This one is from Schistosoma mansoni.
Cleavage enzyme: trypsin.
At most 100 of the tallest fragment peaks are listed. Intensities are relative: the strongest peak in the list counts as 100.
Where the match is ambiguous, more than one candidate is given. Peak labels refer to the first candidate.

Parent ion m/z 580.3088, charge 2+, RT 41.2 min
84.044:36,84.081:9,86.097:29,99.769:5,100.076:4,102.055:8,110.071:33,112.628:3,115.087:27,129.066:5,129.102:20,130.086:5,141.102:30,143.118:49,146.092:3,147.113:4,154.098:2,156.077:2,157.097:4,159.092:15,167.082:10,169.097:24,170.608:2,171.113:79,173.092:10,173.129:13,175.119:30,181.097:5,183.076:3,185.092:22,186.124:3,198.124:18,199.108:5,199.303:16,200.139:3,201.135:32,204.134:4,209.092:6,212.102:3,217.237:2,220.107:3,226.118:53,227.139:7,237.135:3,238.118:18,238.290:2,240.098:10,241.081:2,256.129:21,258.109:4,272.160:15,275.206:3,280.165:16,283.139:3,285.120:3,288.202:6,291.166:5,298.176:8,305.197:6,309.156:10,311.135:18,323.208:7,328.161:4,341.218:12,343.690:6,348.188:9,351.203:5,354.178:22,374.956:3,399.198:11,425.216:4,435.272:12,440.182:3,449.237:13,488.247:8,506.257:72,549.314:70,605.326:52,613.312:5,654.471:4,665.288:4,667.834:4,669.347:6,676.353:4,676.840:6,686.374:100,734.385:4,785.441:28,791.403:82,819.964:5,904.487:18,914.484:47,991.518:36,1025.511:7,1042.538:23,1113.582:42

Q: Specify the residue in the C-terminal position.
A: Lysine, symbol K.

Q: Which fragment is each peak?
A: K-NH3 immonium at 84.081 | L/I immonium at 86.097 | y1-H2O+ at 129.102 | y1-NH3+ at 130.086 | a2+ at 141.102 | y1+ at 147.113 | W immonium at 159.092 | b2+ at 169.097 | y2-H2O+ at 186.124 | y2+ at 204.134 | b3-H2O+ at 238.118 | b3+ at 256.129 | internal-PSI-H2O at 280.165 | y3+ at 291.166 | internal-PSI at 298.176 | y4+ at 348.188 | b4-H2O+ at 351.203 | y5+ at 449.237 | y6-H2O+ at 488.247 | y6+ at 506.257 | y7+ at 605.326 | y8+ at 791.403 | y9+ at 904.487 | y10+ at 991.518

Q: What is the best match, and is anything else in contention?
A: APSIWVGTGSGK, secure